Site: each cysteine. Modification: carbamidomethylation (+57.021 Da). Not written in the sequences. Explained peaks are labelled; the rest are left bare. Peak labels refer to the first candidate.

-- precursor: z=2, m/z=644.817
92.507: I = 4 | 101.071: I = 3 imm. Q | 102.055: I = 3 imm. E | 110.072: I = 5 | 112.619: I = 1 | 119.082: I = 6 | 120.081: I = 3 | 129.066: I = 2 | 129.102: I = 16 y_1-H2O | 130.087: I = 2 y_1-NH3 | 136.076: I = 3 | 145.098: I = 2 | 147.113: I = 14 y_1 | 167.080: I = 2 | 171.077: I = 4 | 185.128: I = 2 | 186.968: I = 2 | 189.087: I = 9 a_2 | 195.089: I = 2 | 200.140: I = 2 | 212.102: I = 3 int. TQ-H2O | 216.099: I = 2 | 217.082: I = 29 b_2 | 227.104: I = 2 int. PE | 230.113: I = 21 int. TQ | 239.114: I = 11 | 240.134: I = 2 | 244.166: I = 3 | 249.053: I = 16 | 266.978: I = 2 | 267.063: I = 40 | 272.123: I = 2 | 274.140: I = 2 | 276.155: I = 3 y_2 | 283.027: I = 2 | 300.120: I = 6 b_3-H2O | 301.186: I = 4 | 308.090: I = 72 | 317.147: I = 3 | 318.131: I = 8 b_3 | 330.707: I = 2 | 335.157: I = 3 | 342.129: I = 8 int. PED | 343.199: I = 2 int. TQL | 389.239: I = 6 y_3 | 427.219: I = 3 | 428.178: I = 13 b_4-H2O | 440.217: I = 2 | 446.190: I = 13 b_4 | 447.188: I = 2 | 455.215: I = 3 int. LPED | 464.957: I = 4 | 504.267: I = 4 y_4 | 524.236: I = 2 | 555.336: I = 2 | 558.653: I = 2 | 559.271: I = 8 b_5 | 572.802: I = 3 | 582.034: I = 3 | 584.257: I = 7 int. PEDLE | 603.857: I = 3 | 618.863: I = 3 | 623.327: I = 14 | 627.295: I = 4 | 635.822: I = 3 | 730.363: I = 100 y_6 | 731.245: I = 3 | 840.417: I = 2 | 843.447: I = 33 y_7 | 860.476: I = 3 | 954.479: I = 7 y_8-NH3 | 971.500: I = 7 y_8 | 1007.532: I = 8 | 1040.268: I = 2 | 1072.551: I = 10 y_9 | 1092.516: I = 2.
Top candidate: TDTQLPEDLEK (50%) or TDTQLPEDIEK (50%)
Neutral mass: 1287.619 Da

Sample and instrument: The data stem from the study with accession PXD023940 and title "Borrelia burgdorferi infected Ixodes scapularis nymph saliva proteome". The sample: organism: Ixodes scapularis; material: saliva. The peptides come from proteins digested with trypsin. Spectrometer: Q Exactive.